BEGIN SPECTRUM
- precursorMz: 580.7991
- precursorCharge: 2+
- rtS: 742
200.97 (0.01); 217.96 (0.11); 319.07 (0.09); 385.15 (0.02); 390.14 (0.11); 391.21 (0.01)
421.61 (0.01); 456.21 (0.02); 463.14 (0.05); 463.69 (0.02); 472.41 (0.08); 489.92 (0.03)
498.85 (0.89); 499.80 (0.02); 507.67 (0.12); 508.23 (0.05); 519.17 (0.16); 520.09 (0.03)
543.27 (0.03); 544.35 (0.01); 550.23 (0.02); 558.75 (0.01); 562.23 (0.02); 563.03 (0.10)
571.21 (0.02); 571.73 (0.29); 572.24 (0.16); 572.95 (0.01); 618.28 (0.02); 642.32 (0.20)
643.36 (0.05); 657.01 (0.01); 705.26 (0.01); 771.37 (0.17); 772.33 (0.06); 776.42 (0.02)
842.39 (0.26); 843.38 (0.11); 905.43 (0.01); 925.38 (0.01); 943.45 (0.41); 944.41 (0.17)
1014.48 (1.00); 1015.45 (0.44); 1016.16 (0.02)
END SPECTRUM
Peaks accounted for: no assignments
Plausible peptides: not identified
Precursor neutral mass: 1159.584 Da

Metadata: Sample source (organism): Homo sapiens. The sample: material: blood serum; extract: polymeric IgA1 fraction. Proteolysis: trypsin. Spectrometer: LTQ Orbitrap Velos. Fragment masses are of low resolution, good to about 0.5 m/z.